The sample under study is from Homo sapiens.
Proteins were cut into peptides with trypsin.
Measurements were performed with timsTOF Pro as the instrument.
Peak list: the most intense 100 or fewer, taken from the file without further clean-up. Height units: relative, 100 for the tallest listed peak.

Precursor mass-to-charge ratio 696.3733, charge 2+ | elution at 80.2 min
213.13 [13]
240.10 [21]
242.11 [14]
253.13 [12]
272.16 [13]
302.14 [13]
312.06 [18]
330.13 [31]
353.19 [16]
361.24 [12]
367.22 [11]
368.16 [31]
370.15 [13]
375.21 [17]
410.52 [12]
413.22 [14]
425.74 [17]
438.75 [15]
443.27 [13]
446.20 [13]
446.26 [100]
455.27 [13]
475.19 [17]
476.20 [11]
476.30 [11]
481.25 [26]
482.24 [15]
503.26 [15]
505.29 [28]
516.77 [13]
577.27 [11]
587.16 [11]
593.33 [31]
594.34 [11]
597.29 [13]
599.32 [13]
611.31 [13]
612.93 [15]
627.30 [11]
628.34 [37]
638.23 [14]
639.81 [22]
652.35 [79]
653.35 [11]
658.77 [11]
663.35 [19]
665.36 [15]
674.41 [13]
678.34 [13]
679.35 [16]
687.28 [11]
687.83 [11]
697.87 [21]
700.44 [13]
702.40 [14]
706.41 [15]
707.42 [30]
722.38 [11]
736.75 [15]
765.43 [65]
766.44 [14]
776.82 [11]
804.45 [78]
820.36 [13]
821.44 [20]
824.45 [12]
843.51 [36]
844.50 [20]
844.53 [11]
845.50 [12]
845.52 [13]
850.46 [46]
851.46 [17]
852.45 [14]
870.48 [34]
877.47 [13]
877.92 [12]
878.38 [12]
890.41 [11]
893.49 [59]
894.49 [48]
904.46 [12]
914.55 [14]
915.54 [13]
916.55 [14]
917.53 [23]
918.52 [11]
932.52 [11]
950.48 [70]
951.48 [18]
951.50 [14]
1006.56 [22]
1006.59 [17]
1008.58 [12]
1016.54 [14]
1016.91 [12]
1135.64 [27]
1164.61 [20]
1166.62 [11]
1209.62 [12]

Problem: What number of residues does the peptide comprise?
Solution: Residue count: 11.

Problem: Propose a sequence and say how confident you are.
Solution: EQQLQIFNLMK 0.98

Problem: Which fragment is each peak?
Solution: 240.10 = b2-H2O, 368.16 = b3-H2O, 481.25 = b4-H2O, 505.29 = y4, 627.30 = b5, 652.35 = y5, 722.38 = b6-H2O, 765.43 = y6, 893.49 = y7, 894.49 = y7 iso1, 1006.59 = y8